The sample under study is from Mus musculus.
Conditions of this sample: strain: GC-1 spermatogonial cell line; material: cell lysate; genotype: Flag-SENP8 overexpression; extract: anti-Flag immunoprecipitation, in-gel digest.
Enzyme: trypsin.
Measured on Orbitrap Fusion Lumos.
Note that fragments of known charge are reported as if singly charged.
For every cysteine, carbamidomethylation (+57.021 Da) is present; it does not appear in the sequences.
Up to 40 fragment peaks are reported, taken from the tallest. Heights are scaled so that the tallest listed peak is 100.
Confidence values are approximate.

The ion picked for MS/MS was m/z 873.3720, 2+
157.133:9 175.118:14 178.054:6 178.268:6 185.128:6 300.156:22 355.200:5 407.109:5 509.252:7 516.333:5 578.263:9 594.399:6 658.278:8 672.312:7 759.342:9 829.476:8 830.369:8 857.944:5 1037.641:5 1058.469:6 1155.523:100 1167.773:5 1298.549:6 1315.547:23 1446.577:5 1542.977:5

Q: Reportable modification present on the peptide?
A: None.

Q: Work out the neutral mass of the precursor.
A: 1744.729 Da, found by subtracting 1.00728 from the m/z and multiplying the difference by 2.

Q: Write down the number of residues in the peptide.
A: Length: 15 residues.

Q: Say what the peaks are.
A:
y1	175.118
y4	509.252
y5	672.312
y6	759.342
y7	830.369
y9	1058.469
y10	1155.523
y10 2+	578.263
y11	1315.547
y11 2+	658.278
y12	1446.577
b2	185.128
b3	300.156
a2	157.133
internal DMC	407.109

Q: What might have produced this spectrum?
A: AIDMCPNNASYYGNR - 0.99

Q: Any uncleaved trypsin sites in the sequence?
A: No, none.

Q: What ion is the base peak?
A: m/z 1155.523 is due to y10, that is, the last 10 residues (PNNASYYGNR), charge 1+.

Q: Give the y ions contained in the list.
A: y1, y4, y5, y6, y7, y9, y10, y11 and y12.